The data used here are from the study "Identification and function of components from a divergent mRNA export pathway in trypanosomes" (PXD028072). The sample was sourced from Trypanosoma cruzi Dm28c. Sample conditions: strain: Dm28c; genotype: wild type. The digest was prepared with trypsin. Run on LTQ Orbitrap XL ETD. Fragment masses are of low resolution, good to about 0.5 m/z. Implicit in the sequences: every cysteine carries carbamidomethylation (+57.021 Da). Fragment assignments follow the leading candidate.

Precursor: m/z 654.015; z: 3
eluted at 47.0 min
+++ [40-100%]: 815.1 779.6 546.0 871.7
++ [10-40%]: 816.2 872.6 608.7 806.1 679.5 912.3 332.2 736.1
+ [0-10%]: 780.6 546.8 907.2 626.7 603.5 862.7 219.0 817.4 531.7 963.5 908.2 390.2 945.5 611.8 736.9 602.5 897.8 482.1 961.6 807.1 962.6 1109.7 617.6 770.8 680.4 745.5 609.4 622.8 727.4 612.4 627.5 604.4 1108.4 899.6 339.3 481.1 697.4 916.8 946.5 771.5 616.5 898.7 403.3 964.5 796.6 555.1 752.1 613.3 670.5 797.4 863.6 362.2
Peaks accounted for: 697.4 (y6), 796.6 (y7), 736.1 (y13++), 779.6 (y14++), 815.1 (y15++), 871.7 (y16++), 907.2 (y17++), 219.0 (b2), 332.2 (b3), 403.3 (b4), 603.5 (b6), 806.1 (y15-H2O++), 679.5 (y12++ or y6-H2O), 604.4 (b6 iso1)
Peptide: M(ox)ALASLANQFTVGKDHLK (99%)
Modified residues: oxidation on M1
Theoretical neutral mass: 1959.0248 Da
Bond coverage: 8 of 17
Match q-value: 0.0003
Precursor neutral mass: 1959.023 Da
Stretches of unproven order: A7-T11, G13-K18